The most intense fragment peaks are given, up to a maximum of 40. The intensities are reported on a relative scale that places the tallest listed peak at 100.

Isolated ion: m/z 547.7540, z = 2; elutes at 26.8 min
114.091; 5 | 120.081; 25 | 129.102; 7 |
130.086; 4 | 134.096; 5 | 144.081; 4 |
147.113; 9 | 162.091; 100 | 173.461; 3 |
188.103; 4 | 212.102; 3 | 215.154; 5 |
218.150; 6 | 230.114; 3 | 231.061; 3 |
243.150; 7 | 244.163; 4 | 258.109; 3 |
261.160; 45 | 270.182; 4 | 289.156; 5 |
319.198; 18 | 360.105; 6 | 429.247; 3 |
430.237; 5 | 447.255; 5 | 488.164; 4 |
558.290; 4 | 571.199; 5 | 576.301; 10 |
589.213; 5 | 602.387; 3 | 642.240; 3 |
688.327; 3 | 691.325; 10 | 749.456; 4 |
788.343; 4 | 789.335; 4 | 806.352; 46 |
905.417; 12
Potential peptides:
#1 [Acetyl]-FVDDEQTAK, moderate
Fragment ions: y1 +K at 147.113; y2 +A at 218.150; y3 +T at 319.198; y4 +Q at 447.255; y5 +E at 576.301; y6 +D at 691.325; y7 +D at 806.352; y8 +V at 905.417; b2 +[Acetyl]-FV at 289.156; y1-H2O at 129.102; y1-NH3 at 130.086; y4-H2O at 429.247; y5-H2O at 558.290; y7-H2O at 788.343; y7-NH3 at 789.335; a1 at 162.091; a2 at 261.160; internal-QT-H2O at 212.102; internal-QT at 230.114; internal-DD at 231.061; internal-EQ at 258.109; internal-DDE at 360.105; internal-DDEQ at 488.164; Imm-F at 120.081

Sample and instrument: Origin (species): Fusobacterium nucleatum subsp. nucleatum ATCC 23726. Recorded for this sample: strain: ATCC 23726. Protease: trypsin. Which instrument and fragmentation? Orbitrap Fusion and HCD.